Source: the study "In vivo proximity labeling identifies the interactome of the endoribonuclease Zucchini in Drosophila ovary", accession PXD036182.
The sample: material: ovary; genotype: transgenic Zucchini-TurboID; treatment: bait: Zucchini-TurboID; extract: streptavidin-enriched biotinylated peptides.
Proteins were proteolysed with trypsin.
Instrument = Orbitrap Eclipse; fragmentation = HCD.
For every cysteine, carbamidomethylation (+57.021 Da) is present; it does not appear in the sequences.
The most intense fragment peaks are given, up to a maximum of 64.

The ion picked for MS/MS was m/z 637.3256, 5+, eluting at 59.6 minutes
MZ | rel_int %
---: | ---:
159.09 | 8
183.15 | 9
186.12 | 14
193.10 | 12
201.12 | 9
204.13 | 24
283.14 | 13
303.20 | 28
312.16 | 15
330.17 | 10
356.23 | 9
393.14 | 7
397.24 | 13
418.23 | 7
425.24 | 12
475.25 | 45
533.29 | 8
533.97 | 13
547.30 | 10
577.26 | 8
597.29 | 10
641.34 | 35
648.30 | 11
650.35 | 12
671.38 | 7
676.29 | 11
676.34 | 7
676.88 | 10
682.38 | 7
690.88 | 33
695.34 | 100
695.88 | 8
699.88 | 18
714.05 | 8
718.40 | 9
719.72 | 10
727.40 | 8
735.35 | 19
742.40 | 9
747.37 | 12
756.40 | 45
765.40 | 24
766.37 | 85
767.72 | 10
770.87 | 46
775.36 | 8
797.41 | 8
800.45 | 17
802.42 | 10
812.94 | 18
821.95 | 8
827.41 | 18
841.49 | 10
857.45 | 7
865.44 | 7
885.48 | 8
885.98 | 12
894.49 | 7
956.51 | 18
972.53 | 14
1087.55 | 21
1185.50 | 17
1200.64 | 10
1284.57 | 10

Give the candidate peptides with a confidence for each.
- ESLIDGIKRATDVMIAGKVCCVAGYGDVGK - 99%

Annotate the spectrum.
y2-H2O 186.12
internal SL 201.12
y2 204.13
y3 303.20
b3-H2O 312.16
b3 330.17
internal AGKV 356.23
internal GYGD 393.14
y4 418.23
b4-H2O 425.24
y5 475.25
b6-H2O 597.29
b12-H2O^2 641.34
b12^2 650.35
b13-H2O^2 690.88
y7 695.34
b13^2 699.88
y14^2 735.35
b14-H2O^2 756.40
b14^2 765.40
y8 766.37
y15^2 770.87
b15-H2O^2 812.94
b15^2 821.95
y16^2 827.41
y9 865.44
b17^2 885.98
y11 1185.50
y12 1284.57

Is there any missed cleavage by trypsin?
3; cleavage was missed after K8, R9 and K18.

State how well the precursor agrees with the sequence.
The mass error is -0.6 ppm, as the calculated m/z is 637.3260.